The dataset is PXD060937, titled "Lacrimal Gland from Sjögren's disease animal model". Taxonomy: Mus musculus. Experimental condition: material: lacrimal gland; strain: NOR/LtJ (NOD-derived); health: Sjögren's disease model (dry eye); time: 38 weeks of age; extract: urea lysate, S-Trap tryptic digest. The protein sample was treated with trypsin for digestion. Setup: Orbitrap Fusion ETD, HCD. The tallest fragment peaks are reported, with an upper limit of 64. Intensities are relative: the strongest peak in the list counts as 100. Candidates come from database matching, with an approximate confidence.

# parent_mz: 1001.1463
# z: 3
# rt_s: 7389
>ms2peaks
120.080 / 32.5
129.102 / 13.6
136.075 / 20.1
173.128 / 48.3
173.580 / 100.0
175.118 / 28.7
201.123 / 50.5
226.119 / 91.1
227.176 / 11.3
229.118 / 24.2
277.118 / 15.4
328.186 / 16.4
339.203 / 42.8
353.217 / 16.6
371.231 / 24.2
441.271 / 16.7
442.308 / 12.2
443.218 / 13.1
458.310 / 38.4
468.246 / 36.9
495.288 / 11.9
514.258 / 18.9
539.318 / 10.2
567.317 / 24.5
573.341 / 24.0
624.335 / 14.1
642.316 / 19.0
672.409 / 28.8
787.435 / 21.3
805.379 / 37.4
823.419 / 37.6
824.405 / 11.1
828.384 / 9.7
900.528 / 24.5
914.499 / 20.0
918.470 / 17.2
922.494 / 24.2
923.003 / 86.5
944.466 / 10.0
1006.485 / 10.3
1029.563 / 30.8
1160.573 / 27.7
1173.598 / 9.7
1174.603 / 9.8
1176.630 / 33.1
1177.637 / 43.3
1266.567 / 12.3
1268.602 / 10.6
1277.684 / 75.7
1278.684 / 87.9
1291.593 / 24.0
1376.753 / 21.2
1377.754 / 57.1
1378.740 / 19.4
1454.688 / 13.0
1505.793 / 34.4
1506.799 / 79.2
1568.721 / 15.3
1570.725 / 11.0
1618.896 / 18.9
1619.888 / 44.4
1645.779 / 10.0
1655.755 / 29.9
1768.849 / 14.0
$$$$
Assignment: SLLGVFEEDATAISNYMNQLYQAMHR
Probability: 99%
Formula: C131H201N35O42S2
Share of listed intensity explained: 26%
Order not shown by the fragments: S1-L2, L3-G4, F6-D9, A10-A12, N18-Q19, M24-H25
Peak identities: 120.080 is immonium F; 136.075 is immonium Y; 173.128 is a2; 175.118 is y1; 201.123 is b2; 353.217 is b4-H2O; 371.231 is b4; 443.218 is y3; 514.258 is y4; 642.316 is y5; 805.379 is y6; 828.384 is y13++; 918.470 is y7; 1006.485 is y17++; 1160.573 is y9; 1266.567 is y21++; 1291.593 is y10; 1454.688 is y11; 1568.721 is y12; 1655.755 is y13; 1768.849 is y14